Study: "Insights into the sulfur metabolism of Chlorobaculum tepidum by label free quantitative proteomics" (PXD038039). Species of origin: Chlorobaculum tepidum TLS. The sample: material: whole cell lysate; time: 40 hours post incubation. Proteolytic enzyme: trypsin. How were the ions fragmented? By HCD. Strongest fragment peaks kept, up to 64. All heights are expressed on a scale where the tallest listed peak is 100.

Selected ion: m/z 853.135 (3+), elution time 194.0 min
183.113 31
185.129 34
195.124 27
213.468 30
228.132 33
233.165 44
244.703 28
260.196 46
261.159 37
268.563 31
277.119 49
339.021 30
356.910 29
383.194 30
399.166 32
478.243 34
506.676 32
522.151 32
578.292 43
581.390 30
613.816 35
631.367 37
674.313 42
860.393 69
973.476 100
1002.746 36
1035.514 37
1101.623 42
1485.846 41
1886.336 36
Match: KGEFPDWLVTAVINDLKLEELK
Assignment confidence: highly likely, 90%
Formula: C119H189N27O35; Theoretical neutral mass: 2556.3839 Da; Matched intensity: 54%; Bonds covered: 8 of 21; Protein's organism: Chlorobaculum tepidum; Measured neutral mass: 2556.383 Da
Annotation: {"y_3^2": 195.12, "internal-IN": 228.13, "y_2": 260.20, "internal-EF": 277.12, "internal-PDW": 399.17, "b_8-H2O^2": 478.24, "b_10-H2O^2": 578.29, "b_11-H2O^2": 613.82, "y_5": 631.37, "b_6": 674.31, "b_7": 860.39, "b_8": 973.48, "y_9": 1101.62, "y_13": 1485.85}